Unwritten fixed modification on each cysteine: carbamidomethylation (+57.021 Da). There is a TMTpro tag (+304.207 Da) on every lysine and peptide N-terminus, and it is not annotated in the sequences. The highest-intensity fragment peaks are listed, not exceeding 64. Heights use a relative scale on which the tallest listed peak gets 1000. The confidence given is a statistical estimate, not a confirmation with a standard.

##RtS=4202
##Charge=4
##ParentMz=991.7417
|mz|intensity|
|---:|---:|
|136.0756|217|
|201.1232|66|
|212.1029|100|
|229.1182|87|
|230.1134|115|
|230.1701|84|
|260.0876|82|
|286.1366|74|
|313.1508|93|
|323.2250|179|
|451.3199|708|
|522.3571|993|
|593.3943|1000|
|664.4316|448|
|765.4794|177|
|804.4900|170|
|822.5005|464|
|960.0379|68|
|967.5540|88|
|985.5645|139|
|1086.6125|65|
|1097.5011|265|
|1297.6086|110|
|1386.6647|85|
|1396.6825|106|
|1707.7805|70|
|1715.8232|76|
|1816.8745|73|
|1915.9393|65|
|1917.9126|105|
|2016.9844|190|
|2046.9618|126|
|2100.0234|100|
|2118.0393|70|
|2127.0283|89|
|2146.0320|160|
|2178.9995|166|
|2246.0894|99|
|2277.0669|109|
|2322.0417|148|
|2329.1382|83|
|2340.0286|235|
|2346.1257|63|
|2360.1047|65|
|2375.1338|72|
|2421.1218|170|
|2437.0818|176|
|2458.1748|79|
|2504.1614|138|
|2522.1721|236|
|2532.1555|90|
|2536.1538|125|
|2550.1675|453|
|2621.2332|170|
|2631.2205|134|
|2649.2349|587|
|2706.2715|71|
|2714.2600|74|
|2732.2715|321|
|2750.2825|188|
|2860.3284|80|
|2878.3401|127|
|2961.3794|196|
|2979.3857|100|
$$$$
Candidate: LDGSMETTSEIVDSASHDCPLVTQTYGTAAAK
Confidence: 0.90
Alternatives: n/a
Chemical formula: C155[13C]14H273N39[15N]4O61S2; Calculated monoisotopic mass: 3962.9375 Da; Explained intensity: 69%; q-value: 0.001
Assigned peaks: y3 = 593.39; y2 = 522.36; y1 = 451.32; b22 = 2649.23; y6 = 822.50; b21 = 2550.17; y4 = 664.43; b23-H2O = 2732.27; a21 = 2522.17; b19 = 2340.03; immonium Y = 136.08; b25-H2O = 2961.38; b23 = 2750.28; y5 = 765.48; b20 = 2437.08; a22 = 2621.23; y6-H2O = 804.49; y7 = 985.56; b22-H2O = 2631.22; b24 = 2878.34; b17-H2O = 2046.96; internal-TQ = 230.11; b25 = 2979.39; internal-TQ-H2O = 212.10; b21-H2O = 2532.16; y7-H2O = 967.55; internal-DGS = 260.09; b24-H2O = 2860.33; internal-VT = 201.12; y8 = 1086.61

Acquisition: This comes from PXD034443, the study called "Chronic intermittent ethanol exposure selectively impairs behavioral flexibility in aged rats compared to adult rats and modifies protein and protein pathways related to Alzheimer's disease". organism=Rattus norvegicus. Sample details: material: hippocampus; time: young adult (8 weeks old at start); tmt mix: ethanol gavage and water gavage rats; fraction: 18. Digestion enzyme: trypsin. Instrument: Q Exactive HF.